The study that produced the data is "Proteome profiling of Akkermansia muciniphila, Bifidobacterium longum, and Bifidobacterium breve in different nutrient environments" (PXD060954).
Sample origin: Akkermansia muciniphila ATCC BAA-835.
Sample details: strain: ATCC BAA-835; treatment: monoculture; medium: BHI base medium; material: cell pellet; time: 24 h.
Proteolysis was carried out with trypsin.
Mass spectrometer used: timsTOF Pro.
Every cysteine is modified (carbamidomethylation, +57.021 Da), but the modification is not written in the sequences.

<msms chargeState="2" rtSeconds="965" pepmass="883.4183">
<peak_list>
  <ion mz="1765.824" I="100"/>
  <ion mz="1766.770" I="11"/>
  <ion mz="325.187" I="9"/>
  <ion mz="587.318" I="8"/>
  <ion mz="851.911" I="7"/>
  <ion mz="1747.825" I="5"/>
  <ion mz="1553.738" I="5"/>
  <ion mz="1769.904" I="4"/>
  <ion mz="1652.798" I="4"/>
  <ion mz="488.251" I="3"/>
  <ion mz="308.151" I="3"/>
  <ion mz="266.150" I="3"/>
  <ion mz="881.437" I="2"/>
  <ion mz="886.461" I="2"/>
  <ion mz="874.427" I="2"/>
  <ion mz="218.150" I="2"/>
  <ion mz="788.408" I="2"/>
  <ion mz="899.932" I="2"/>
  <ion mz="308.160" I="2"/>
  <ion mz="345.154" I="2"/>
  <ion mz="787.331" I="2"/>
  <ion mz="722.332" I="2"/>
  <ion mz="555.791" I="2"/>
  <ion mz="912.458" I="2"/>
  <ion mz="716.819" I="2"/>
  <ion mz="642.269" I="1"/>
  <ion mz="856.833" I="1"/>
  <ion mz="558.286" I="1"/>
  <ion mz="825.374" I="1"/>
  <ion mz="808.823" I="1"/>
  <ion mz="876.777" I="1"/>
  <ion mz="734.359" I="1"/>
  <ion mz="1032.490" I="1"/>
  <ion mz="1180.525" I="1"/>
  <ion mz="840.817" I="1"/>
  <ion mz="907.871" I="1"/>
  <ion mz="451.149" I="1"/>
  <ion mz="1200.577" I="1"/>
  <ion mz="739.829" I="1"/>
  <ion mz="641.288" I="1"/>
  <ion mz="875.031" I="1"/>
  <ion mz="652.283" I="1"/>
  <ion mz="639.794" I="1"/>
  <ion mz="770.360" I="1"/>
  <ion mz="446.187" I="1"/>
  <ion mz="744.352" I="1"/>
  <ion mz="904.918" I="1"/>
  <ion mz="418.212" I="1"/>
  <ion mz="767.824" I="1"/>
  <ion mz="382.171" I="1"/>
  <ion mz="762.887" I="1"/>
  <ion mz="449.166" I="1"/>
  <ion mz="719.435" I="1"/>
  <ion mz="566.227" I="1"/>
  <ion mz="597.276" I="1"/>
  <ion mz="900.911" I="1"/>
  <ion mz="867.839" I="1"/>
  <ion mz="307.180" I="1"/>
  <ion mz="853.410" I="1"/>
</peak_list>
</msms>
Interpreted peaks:
mz,ion
218.150,y2
307.180,b3-H2O
308.160,b3-NH3
325.187,b3
488.251,b4
587.318,b5
639.794,y12(2+)
734.359,b6
788.408,y8
874.427,precursor-H2O(2+)
1032.490,y10
1765.824,precursor
Leading candidate: NPIYVM(ox)EDDLAAEAAK
Assignment confidence: high, 90%
Modified residues: oxidation on M6 | Formula: C76H120N18O28S | Calculated mass: 1764.8240 Da | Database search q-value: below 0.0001